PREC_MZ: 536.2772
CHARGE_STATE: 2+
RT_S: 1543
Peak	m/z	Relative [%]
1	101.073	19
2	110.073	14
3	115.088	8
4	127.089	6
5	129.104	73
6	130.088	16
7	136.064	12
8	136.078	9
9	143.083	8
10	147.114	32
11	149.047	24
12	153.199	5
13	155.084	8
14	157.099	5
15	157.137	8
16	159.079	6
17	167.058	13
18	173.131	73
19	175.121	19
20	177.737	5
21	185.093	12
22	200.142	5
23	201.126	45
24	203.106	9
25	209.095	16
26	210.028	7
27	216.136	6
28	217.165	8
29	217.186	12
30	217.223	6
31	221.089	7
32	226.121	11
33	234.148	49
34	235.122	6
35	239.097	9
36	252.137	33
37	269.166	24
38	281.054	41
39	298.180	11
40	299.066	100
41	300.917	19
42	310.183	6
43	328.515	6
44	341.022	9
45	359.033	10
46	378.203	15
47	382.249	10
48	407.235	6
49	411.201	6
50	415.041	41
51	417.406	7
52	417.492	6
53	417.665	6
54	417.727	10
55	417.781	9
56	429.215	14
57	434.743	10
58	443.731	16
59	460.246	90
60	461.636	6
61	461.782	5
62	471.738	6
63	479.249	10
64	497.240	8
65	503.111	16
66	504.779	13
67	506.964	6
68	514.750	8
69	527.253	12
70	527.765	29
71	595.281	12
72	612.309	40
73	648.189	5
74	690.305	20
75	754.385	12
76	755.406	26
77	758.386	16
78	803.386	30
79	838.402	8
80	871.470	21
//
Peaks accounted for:
y(1)-H2O	129.104
y(1)-NH3	130.088
y(1)	147.114
y(2)-H2O	216.136
y(2)	234.148
b(2)-NH3	252.137
b(2)	269.166
b(3)	382.249
y(4)	460.246
parent-NH3^2	527.765
b(5)-NH3	595.281
b(5)	612.309
y(6)	690.305
y(7)	803.386
b(7)	838.402
Match: (+26)-NKIDDPESK - strong, 85%; other - very weak, 15%
Precursor error: +14.4 ppm
Matched intensity: 34%
Precursor neutral mass: 1070.540 Da
Order taken from the database: N1-K2, P6-E7

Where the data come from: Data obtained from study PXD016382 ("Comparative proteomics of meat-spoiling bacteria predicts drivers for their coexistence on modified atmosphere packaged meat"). Sample details: material: bacterial cells; medium: meat simulation medium; time: exponential growth phase. The peptides come from proteins digested with trypsin. The instrument in this experiment was Q Exactive HF-X; ions were fragmented by HCD.